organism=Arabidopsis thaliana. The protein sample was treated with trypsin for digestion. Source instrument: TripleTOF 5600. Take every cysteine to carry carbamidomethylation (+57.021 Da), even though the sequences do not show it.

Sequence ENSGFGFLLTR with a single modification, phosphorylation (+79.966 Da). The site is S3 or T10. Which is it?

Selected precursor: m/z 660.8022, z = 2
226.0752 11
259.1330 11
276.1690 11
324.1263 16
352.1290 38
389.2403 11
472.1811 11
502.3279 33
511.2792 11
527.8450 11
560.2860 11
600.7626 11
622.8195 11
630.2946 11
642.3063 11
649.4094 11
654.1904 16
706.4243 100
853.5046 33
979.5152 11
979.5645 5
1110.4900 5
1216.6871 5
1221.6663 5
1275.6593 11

Modified at S3: ENS(+79.97)GFGFLLTR. On the basis of y4 at 502.3279, y6 at 706.4243 and y7 at 853.5046, the site that fits is S3, not T10.

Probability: 0.99
Peak labels: 276.1690 y2 | 502.3279 y4 | 649.4094 y5 | 654.1904 b6-H2O | 706.4243 y6 | 853.5046 y7